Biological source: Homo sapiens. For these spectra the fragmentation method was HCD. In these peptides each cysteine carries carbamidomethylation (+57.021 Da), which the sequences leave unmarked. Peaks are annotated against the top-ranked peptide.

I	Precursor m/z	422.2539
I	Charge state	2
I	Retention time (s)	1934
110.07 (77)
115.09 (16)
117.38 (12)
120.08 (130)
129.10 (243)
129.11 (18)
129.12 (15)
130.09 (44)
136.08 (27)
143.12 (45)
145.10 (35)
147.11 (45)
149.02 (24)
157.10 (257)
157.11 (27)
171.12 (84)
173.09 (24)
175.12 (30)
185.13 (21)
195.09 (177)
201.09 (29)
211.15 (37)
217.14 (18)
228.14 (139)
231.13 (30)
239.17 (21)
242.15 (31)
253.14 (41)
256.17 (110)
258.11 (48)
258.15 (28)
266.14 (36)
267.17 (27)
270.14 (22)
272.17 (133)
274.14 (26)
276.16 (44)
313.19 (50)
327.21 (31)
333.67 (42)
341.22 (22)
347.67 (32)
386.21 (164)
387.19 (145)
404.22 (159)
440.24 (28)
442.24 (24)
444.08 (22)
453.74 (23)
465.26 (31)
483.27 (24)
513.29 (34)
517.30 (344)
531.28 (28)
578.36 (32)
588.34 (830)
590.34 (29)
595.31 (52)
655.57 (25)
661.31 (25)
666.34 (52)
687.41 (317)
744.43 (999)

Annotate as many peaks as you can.
a2	129.10
y1-NH3	130.09
int VA-CO	143.12
y1	147.11
b2	157.10
int VA	171.12
int AI	185.13
int GVA	228.14
int IQ	242.15
b3	256.17
int QE	258.11
y2-H2O	258.15
y2	276.16
int AIQ	313.19
b4	327.21
int GVAI	341.22
y3-H2O	386.21
y3-NH3	387.19
y3	404.22
int AIQE	442.24
y4	517.30
y5	588.34
y6	687.41
y7	744.43

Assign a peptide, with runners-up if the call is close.
VGVAIQEK
Certainty: 99%

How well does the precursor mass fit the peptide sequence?
That is an error of +8.4 ppm, since the calculated m/z is 422.2504.

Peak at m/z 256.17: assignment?
The ion observed at m/z 256.17 is b3. It represents the first 3 residues (VGV), charge 1+.

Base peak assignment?
The m/z 744.43 peak is y7, meaning the last 7 residues (GVAIQEK), charge 1+.